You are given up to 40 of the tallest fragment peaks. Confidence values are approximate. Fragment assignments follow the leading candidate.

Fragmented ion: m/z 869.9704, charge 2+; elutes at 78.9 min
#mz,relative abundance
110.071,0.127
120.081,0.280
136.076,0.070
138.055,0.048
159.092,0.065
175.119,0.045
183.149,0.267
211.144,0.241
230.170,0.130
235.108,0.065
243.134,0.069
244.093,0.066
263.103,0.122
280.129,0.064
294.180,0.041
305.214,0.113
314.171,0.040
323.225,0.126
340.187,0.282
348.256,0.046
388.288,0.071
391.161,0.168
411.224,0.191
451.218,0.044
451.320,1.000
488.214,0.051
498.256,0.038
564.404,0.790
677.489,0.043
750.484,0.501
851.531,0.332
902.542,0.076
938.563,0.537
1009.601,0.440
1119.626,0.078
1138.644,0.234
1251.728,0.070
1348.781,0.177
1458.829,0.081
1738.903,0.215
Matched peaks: 120.081 = immonium F; 159.092 = immonium W; 183.149 = int(PL-CO); 211.144 = int(PL); 235.108 = a2; 243.134 = int(LE); 244.093 = int(DQ); 263.103 = b2; 305.214 = tag ion; 314.171 = int(LEA); 340.187 = int(PLE); 391.161 = b3; 411.224 = int(PLEA); 451.320 = y1; 488.214 = b4; 498.256 = int(PLEAS); 564.404 = y2; 750.484 = y3; 851.531 = y4; 938.563 = y5; 1009.601 = y6; 1138.644 = y7; 1251.728 = y8; 1348.781 = y9; 1458.829 = y10-H2O
Peptide call: FDQPLEASTWLK[+304.2071]
P(correct): 0.99
Modified residues: a TMTpro tag on K12 | Theoretical neutral mass: 1737.9262 Da | Precursor error: +0.0 ppm | Source protein: Small ribosomal subunit protein mS29 (Dap3, A0A0G2K264) | Location: 176-187 | Taxon: Rattus norvegicus | Precursor neutral mass: 1737.926 Da

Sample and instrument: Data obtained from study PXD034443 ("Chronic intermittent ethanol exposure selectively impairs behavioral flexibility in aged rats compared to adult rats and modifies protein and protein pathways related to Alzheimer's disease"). The specimen is from Rattus norvegicus. Experimental condition: material: hippocampus; time: young adult (8 weeks old at start); tmt mix: ethanol gavage and water gavage rats; fraction: 22. Proteolysis: trypsin. The instrument was Q Exactive HF.